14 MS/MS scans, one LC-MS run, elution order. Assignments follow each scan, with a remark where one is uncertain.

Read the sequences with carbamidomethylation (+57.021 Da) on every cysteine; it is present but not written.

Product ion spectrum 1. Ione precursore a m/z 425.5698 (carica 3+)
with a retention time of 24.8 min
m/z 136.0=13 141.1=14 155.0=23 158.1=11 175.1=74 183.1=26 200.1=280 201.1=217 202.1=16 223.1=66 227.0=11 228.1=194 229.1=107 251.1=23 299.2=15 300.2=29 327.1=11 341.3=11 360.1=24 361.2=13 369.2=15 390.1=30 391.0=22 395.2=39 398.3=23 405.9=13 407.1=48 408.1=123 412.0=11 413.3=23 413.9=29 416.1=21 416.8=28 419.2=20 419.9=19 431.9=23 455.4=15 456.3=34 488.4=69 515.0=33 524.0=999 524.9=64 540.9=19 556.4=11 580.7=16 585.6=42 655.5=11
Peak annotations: 524.0 = y10++; 488.4 = y9++; 395.2 = b4-H2O; 456.3 = y4; 300.2 = b3; 431.9 = y8++; 413.3 = b4
Peptide matches: {"N[+0.9840]IAIVAHVDHGK": "70%", "NIAIVAHVDHGK selected as M+1": "20%"}
Deamidation and a 13C precursor both add about 1 Da.
Source protein: Large ribosomal subunit assembly factor BipA (bipA, U1FAX6)
Protein positions: 9-20

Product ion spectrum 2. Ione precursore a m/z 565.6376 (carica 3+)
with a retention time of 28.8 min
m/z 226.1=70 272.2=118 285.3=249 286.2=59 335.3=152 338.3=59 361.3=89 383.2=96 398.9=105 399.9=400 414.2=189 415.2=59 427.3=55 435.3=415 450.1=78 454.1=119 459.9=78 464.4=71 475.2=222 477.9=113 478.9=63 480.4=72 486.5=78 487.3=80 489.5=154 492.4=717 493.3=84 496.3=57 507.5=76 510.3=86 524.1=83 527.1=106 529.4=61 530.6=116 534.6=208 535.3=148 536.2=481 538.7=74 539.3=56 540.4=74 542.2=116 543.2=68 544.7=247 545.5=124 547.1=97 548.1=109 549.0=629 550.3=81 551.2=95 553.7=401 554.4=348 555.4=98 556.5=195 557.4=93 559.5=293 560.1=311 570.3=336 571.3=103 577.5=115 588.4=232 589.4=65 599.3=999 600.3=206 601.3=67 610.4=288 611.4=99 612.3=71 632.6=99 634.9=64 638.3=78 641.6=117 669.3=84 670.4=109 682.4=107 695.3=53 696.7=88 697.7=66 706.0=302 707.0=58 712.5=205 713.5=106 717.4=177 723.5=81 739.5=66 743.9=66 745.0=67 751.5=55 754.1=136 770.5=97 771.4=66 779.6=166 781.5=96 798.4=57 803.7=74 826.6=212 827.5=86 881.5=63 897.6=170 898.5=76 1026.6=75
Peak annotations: 599.3 = y6; 492.4 = b8++; 549.0 = b9++; 536.2 = b14+++; 435.3 = b7++; 399.9 = b6++; 570.3 = b4; 826.6 = y8; 600.3 = y6 isotope; 712.5 = y7; 414.2 = y4; 897.6 = y9; 335.3 = b5++; 754.1 = b13++; 641.6 = b11++; 542.2 = y5 or a4; 577.5 = b10++; 713.5 = y7 isotope; 571.3 = b4 isotope; 827.5 = y8 isotope; 669.3 = b5; 898.5 = y9 isotope; 1026.6 = y10; 803.7 = b14++; 798.4 = b6
Peptide matches: {"REFHVEANIGKPQVA": "99%"}
Share of listed intensity explained: 42%
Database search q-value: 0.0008
Source protein: Elongation factor G (fusA, A0A9X5LUN3)
Protein positions: 469-483

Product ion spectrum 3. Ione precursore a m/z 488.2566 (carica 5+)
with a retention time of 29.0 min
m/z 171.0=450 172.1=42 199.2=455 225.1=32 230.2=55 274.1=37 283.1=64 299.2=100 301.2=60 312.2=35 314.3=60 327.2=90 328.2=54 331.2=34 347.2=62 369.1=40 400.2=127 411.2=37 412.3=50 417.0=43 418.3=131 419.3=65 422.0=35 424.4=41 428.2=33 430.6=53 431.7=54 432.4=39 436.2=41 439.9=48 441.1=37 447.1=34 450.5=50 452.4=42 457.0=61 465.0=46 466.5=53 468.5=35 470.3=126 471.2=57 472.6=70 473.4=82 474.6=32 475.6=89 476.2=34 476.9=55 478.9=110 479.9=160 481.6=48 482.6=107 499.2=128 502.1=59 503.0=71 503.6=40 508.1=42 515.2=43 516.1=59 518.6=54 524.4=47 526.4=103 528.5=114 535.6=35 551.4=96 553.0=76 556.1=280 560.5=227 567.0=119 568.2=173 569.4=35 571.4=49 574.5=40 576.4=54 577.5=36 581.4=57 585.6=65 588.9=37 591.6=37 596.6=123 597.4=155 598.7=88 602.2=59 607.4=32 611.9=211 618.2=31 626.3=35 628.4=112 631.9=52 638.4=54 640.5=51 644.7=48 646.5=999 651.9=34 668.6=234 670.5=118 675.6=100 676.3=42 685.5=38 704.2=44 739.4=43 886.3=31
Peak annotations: 646.5 = y18+++; 199.2 = b2; 171.0 = a2; 556.1 = b7; 560.5 = y15+++; 499.2 = b6; 400.2 = a5; 670.5 = y19+++; 526.4 = y9++; 299.2 = a4; 327.2 = b4; 598.7 = y16+++; 441.1 = y3; 428.2 = b5
Peptide matches: {"VVGATAGSDGKLESITLHTTGHER selected as M+1": "99%"}
Share of listed intensity explained: 37%
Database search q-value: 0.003

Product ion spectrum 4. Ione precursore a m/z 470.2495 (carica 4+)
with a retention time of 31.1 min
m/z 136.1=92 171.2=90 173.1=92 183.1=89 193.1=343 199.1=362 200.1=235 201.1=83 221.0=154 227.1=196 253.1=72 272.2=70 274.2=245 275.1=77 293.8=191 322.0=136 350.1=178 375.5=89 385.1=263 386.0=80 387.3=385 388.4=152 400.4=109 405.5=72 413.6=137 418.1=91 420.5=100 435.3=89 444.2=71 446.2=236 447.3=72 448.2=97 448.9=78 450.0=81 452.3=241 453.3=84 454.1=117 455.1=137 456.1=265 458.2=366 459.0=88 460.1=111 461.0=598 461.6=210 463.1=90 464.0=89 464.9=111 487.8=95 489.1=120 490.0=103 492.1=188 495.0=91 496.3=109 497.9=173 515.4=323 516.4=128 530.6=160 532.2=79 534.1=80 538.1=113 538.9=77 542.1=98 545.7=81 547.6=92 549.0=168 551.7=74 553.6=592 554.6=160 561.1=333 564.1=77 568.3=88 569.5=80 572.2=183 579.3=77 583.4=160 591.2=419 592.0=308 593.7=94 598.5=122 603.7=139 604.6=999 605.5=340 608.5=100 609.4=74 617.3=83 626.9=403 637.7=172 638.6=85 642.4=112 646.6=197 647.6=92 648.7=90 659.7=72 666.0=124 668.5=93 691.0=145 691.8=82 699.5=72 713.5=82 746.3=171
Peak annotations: 387.3 = y3; 515.4 = y4; 274.2 = y2; 646.6 = b13++; 516.4 = y4 isotope; 579.3 = b6-H2O
Peptide matches: {"FGGHVVQGHVDGTAQLVR selected as M+1": "45%", "FGGHVVQ[+0.9840]GHVDGTAQLVR": "30%", "FGGHVVQGHVDGTAQ[+0.9840]LVR": "5%", "something unlisted": "20%"}

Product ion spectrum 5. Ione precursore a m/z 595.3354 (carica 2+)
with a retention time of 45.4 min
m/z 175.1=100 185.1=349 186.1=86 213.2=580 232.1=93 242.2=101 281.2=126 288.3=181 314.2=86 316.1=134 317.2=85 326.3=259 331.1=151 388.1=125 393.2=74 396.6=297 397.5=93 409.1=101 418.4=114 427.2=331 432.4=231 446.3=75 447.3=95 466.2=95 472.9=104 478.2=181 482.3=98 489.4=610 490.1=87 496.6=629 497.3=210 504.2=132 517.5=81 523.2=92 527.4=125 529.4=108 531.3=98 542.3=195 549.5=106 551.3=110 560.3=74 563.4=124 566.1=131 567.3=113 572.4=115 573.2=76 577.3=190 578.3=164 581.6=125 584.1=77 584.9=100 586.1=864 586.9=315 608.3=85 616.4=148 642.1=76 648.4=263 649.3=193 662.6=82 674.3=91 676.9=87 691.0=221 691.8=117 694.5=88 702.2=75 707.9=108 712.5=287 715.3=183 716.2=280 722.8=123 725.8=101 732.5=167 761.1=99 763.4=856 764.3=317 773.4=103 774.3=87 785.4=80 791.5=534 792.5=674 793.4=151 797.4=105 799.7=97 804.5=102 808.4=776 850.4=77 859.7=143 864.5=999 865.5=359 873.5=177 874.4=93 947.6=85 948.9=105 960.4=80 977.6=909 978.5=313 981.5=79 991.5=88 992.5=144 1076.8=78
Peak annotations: 864.5 = y8; 977.6 = y9; 586.1 = precursor-H2O++; 763.4 = y7; 489.4 = y9++; 213.2 = b2; 865.5 = y8 isotope; 185.1 = a2; 427.2 = b4; 764.3 = y7 isotope; 978.5 = y9 isotope; 712.5 = b7; 648.4 = y6; 326.3 = b3; 542.3 = b5; 478.2 = y4; 331.1 = y3; 175.1 = y1; 232.1 = y2; 694.5 = b7-H2O; 314.2 = y3-NH3
Peptide matches: {"VIITN[+0.9840]GLM[+15.9949]VGR": "98%"}
Share of listed intensity explained: 41%
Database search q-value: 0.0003

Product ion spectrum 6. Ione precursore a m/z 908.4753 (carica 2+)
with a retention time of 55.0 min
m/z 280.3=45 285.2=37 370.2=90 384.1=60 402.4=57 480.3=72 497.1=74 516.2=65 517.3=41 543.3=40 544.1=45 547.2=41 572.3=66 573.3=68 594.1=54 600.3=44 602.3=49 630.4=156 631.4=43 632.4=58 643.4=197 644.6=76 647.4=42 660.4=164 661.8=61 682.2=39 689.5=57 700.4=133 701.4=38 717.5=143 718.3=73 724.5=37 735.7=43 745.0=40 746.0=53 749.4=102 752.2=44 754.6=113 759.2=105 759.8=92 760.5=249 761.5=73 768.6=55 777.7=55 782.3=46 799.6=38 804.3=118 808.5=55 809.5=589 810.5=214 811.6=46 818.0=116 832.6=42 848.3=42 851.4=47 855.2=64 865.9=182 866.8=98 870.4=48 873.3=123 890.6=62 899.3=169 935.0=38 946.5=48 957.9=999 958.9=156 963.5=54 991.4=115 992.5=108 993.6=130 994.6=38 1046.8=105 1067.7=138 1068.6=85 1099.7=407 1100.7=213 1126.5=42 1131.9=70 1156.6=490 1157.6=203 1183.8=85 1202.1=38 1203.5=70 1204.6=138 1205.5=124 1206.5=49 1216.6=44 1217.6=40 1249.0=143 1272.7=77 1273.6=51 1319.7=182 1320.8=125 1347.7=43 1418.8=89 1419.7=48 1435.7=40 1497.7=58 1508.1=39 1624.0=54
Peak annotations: 1156.6 = y12; 1099.7 = y11; 1100.7 = y11 isotope; 1157.6 = y12 isotope; 643.4 = b6-NH3; 1319.7 = y13; 660.4 = b6; 717.5 = b7; 1067.7 = b10; 1204.6 = b12-NH3; 700.4 = b7-NH3; 1320.8 = y13 isotope; 1205.5 = b12-NH3 isotope; 873.3 = y17++; 818.0 = b17++; 749.4 = y8; 759.8 = y15++; 370.2 = a4; 1418.8 = y14 or b14-NH3; 1068.6 = b10 isotope; 632.4 = a6; 689.5 = a7; 701.4 = b7-NH3 isotope
Peptide matches: {"ALNVVYGPPRPGDVAGAY": "99%"}
Share of listed intensity explained: 34%
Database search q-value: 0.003
Source protein: UDP-glucose 4-epimerase (H641_03365, U1F035)
Protein positions: 274-291

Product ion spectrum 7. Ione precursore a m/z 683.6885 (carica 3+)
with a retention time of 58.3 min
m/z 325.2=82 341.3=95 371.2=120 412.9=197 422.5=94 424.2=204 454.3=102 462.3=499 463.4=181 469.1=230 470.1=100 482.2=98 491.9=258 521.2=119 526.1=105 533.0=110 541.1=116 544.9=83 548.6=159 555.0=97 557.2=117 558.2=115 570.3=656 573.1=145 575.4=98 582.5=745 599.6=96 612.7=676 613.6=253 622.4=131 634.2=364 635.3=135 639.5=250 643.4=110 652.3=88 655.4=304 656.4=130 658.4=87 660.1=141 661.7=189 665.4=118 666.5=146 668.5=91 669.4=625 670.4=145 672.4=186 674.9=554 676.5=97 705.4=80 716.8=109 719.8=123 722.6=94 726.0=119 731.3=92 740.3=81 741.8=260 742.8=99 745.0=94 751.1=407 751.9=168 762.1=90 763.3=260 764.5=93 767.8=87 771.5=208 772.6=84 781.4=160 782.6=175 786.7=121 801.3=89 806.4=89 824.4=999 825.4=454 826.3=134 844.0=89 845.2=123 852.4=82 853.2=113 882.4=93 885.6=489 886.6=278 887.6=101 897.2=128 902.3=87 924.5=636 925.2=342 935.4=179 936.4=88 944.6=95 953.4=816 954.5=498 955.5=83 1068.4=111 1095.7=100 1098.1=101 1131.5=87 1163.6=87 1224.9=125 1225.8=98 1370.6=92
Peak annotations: 824.4 = y7; 953.4 = y8; 582.5 = y10++; 612.7 = b11++; 462.3 = b4; 954.5 = y8 isotope; 885.6 = b8; 825.4 = y7 isotope; 655.4 = b6-NH3; 886.6 = b8 isotope; 491.9 = b9++; 639.5 = y11++; 771.5 = b7; 412.9 = y7++; 661.7 = b12++; 672.4 = b6; 463.4 = b4 isotope; 548.6 = b10++; 656.4 = b6-NH3 isotope; 454.3 = y3; 1095.7 = b10; 806.4 = y7-H2O; 1163.6 = y10; 772.6 = b7 isotope
Peptide matches: {"KYGLPLVNPIEPDGTFCK selected as M+1": "85%", "KYGLPLVN[+0.9840]PIEPDGTFCK": "10%"}
Deamidation and a 13C precursor both add about 1 Da.
Share of listed intensity explained: 40%
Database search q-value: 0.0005
Source protein: Isoleucine--tRNA ligase (ileS, A0A9X5LTS6)
Protein positions: 376-393

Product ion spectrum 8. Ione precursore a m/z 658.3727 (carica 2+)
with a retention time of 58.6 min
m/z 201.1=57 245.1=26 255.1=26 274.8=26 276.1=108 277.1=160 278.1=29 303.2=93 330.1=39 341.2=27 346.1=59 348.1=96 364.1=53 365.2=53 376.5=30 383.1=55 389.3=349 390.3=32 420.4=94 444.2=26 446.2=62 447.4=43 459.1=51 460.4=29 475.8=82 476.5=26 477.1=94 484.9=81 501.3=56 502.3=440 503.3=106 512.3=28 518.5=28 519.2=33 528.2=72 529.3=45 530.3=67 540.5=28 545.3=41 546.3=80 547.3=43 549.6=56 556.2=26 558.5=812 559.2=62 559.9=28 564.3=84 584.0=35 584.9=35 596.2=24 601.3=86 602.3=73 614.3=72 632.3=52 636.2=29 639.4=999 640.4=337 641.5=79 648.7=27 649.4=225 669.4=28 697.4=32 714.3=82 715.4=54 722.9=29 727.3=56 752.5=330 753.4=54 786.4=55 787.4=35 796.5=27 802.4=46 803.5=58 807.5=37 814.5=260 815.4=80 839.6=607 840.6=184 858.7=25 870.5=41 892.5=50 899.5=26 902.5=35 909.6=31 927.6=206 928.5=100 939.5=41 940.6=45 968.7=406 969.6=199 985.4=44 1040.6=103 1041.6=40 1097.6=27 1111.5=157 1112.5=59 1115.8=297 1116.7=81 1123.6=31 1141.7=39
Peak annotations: 639.4 = y5; 558.5 = y9++; 839.6 = y7; 502.3 = y4; 968.7 = y8; 389.3 = y3; 640.4 = y5 isotope; 752.5 = y6; 1115.8 = y9; 814.5 = b7; 927.6 = b8; 969.6 = y8 isotope; 840.6 = y7 isotope; 276.1 = y2; 503.3 = y4 isotope; 1040.6 = b9; 928.5 = b8 isotope; 348.1 = b3; 420.4 = y7++; 564.3 = b5; 475.8 = y8-H2O++; 1116.7 = y9 isotope; 484.9 = y8++; 815.4 = b7 isotope; 546.3 = b5-H2O; 201.1 = b2; 786.4 = a7; 753.4 = y6 isotope; 1041.6 = b9 isotope; 1141.7 = b10; 390.3 = y3 isotope; 909.6 = b8-H2O; 1123.6 = b10-H2O; 1097.6 = y9-H2O; 796.5 = b7-H2O; 899.5 = a8
Peptide matches: {"SLFESIHLLTR": "99%"}
Share of listed intensity explained: 68%
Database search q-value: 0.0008
Source protein: Aspartate ammonia-lyase (aspA, U1EXG3)
Protein positions: 282-292

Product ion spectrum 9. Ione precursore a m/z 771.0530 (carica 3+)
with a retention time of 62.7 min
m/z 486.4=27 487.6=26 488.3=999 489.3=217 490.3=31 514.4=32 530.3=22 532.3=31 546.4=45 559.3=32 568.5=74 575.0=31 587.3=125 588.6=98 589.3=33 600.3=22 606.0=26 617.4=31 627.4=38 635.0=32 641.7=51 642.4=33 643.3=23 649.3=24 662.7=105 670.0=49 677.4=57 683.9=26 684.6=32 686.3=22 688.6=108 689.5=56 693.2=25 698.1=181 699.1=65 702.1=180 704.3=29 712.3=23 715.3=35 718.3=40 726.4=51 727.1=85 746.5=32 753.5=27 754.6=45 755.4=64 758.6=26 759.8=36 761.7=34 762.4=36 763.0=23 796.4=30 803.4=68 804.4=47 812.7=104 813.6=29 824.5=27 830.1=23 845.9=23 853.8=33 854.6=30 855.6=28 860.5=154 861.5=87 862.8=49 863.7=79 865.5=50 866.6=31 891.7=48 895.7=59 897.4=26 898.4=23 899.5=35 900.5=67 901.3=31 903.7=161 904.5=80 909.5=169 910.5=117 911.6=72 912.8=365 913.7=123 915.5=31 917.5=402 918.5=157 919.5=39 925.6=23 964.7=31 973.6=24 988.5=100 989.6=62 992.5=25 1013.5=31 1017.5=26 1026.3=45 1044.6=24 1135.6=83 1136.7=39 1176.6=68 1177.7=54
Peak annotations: 488.3 = y4; 917.5 = y9; 912.8 = b18++; 489.3 = y4 isotope; 698.1 = b13++; 702.1 = y14++; 909.5 = b8; 903.7 = b18-H2O++; 918.5 = y9 isotope; 860.5 = y8; 587.3 = y5; 910.5 = b8 isotope; 662.7 = b12++; 812.7 = b16++; 988.5 = y10; 861.5 = y8 isotope; 1135.6 = y11; 803.4 = y7; 1176.6 = b11; 989.6 = y10 isotope; 1177.7 = b11 isotope; 1136.7 = y11 isotope; 796.4 = b7
Peptide matches: {"PHTLMTDIPGIFAGGDTVPSER": "99%"}
Share of listed intensity explained: 57%
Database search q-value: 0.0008

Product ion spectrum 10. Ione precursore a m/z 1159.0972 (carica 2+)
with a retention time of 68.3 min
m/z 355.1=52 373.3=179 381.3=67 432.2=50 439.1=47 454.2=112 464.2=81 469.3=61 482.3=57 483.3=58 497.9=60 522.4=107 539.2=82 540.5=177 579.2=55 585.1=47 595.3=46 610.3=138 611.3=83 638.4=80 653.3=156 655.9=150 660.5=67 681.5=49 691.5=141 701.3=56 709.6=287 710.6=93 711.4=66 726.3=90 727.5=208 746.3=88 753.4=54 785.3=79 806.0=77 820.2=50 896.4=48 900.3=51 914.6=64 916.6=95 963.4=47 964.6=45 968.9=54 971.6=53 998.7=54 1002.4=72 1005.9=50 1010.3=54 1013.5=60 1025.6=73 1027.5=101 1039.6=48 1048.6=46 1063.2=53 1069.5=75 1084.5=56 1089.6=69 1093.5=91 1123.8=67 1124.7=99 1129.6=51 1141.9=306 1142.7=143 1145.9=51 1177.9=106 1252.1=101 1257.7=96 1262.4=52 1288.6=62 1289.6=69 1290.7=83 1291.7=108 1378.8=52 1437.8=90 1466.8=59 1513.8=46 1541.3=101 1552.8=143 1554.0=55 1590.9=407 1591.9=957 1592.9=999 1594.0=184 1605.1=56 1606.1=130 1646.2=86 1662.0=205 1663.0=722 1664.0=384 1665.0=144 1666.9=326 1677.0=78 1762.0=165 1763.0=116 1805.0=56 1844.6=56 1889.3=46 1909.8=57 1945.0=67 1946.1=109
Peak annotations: 1590.9 = y15; 1141.9 = b12; 709.6 = b8-H2O; 727.5 = b8; 1662.0 = y16; 373.3 = y3; 540.5 = b6-NH3; 1124.7 = b12-NH3; 539.2 = b6-H2O; 638.4 = b7-H2O; 1123.8 = b12-H2O; 1945.0 = b20
Peptide matches: {"GVTAN[+0.9840]LVAPGFINTDMTAGLPEK": "20%", "GVTANLVAPGFIN[+0.9840]TDMTAGLPEK": "20%", "something unlisted": "60%"}
Localization is not certain.

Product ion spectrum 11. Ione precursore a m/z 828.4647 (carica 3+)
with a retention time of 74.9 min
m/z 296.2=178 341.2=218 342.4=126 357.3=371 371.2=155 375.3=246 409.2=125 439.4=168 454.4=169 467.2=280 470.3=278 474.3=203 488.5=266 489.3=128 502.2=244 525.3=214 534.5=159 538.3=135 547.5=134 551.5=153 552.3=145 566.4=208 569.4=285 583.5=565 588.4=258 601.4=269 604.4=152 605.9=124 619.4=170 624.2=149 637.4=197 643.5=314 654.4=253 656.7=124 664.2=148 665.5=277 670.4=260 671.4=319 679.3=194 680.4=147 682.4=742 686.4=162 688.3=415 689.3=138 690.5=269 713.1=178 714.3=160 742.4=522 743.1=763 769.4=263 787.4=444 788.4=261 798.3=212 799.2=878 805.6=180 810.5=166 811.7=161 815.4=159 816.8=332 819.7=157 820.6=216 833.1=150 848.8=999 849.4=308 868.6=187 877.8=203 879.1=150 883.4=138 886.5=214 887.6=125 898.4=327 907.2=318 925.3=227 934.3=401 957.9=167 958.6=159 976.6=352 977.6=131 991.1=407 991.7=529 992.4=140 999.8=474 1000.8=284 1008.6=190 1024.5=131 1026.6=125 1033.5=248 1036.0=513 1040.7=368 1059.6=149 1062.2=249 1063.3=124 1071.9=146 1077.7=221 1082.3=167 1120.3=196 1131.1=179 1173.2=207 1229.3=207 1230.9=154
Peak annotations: 848.8 = y17++; 799.2 = y16++; 742.4 = y15++ or y6-H2O; 999.8 = b10; 787.4 = b8; 688.3 = b7; 991.1 = y20++; 1040.7 = y21++; 898.4 = y18++; 1000.8 = b10 isotope; 665.5 = y13++; 769.4 = b8-H2O; 788.4 = b8 isotope; 502.2 = b5; 886.5 = b9; 689.3 = b7 isotope; 887.6 = b9 isotope
Peptide matches: {"MLSAVDAVVLPGVGALGTAMANLRR selected as M+1": "55%", "MLSAVDAVVLPGVGALGTAMAN[+0.9840]LRR": "35%"}
Deamidation and a 13C precursor both add about 1 Da.
Source protein: Imidazole glycerol phosphate synthase subunit HisH (hisH, A0A9X5LUY4)
Protein positions: 41-65

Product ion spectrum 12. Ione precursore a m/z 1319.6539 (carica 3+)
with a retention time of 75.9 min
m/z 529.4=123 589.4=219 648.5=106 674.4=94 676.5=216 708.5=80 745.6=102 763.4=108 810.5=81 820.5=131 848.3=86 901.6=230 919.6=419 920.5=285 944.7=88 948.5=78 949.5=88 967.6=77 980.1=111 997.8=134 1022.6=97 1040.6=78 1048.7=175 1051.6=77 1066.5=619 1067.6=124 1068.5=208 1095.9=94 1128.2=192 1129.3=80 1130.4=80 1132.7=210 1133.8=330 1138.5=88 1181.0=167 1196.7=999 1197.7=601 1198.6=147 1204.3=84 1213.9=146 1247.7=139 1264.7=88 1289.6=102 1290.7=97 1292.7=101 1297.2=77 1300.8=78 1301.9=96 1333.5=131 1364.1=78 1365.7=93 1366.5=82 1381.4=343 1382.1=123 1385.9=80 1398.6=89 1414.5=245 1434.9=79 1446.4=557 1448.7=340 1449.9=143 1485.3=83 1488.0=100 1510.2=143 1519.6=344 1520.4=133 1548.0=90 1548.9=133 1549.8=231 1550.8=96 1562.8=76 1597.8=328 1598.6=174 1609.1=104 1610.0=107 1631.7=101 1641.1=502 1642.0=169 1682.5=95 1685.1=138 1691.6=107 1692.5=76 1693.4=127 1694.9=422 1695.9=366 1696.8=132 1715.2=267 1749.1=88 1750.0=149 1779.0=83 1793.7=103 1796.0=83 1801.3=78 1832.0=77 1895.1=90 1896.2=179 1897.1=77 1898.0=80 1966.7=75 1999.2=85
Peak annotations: 1196.7 = y10; 1066.5 = b10; 1197.7 = y10 isotope; 1641.1 = y31++; 1694.9 = y14; 919.6 = b9; 1695.9 = y14 isotope; 1519.6 = y28++; 1448.7 = y12; 920.5 = b9 isotope; 1549.8 = b15; 901.6 = b9-H2O; 589.4 = y5; 676.5 = b6; 1750.0 = y33++; 1449.9 = y12 isotope; 1247.7 = b12-NH3; 820.5 = b8; 1067.6 = b10 isotope; 529.4 = b5; 763.4 = b7; 648.5 = a6; 745.6 = b7-H2O; 1022.6 = b21-H2O++; 1550.8 = b15 isotope; 1749.1 = b33++; 1264.7 = b12; 1204.3 = y22++; 1434.9 = b14; 1297.2 = y24++; 967.6 = b19++; 1051.6 = b30+++
Peptide matches: {"VKETAFSGVFPTVADLEAAGATVFVHDPM[+15.9949]FTDEELAK selected as M+1": "99%"}
Share of listed intensity explained: 47%
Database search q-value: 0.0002
Source protein: Nucleotide sugar dehydrogenase (H641_03702, U1GK67)
Protein positions: 333-369

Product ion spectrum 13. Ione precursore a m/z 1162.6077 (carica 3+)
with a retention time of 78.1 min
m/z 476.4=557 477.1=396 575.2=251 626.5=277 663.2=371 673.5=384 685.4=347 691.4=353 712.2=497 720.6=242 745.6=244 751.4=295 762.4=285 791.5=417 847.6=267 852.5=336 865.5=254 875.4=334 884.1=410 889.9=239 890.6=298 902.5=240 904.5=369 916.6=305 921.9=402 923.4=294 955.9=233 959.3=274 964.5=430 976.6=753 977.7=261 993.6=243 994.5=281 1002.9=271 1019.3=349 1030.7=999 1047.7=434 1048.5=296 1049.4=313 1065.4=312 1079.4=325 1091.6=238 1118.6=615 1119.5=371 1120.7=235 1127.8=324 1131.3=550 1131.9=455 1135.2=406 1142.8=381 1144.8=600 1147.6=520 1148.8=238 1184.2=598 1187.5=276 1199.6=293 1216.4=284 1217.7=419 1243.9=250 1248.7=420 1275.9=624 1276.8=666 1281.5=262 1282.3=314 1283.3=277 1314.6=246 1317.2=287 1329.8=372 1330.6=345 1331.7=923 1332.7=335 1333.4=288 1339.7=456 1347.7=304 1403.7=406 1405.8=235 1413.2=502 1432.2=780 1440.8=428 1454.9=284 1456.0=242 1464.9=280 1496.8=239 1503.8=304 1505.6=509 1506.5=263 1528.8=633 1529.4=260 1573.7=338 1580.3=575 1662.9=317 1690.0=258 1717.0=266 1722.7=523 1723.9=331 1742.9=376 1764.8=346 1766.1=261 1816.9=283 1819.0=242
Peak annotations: 976.6 = y9; 1275.9 = y12; 476.4 = y4; 1339.7 = y24++; 1047.7 = y10; 1217.7 = y22++; 884.1 = y16++; 1403.7 = y13; 1282.3 = y23++; 1048.5 = y10 isotope; 923.4 = b8; 1454.9 = y26-H2O++; 977.7 = y9 isotope; 1529.4 = y27++; 1496.8 = b27-H2O++; 1091.6 = y29+++
Peptide matches: {"LTITMTFDELKPTLDQ[+0.9840]AYKDIASQVSVPGFR": "70%", "something unlisted": "30%"}

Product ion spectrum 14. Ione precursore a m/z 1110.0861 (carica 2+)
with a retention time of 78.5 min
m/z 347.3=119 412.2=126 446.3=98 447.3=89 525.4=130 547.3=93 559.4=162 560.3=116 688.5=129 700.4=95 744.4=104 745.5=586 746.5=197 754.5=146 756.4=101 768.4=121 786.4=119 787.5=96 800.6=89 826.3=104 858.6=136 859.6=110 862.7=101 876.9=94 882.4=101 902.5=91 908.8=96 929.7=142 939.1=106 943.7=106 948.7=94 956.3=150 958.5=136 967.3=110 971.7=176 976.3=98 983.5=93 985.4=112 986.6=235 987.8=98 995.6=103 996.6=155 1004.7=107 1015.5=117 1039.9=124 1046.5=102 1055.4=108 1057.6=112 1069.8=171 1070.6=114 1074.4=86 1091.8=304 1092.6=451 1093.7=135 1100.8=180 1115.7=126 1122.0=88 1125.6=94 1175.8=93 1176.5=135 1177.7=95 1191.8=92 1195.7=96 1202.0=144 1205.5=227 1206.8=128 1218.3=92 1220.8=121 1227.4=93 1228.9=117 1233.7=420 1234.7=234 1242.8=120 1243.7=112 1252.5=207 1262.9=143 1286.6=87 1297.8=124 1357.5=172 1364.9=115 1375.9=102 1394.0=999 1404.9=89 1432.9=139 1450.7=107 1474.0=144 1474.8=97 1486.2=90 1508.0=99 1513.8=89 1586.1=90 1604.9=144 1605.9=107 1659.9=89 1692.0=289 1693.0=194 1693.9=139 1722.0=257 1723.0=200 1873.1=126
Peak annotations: 745.5 = y7; 1692.0 = y17; 746.5 = y7 isotope; 1693.0 = y17 isotope; 971.7 = y9; 559.4 = y5; 1604.9 = y16; 1432.9 = y14; 858.6 = y8; 688.5 = y6; 1873.1 = b19; 412.2 = b4-NH3; 347.3 = y3; 1605.9 = y16 isotope; 826.3 = b9-H2O; 1375.9 = y13; 446.3 = y4; 1513.8 = b16-H2O
Peptide matches: {"Q[+0.9840]VISVSGDGGLSM[+15.9949]LLGELVTAR": "50%", "QVISVSGDGGLSM[+15.9949]LLGELVTAR selected as M+1": "45%"}
Deamidation and a 13C precursor both add about 1 Da.

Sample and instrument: Taxon: Cutibacterium granulosum DSM 20700. For digestion, trypsin was used. Instrument = Orbitrap Fusion Lumos; fragmentation = CID. Low-resolution MS/MS; allow 0.5 m/z on fragment masses.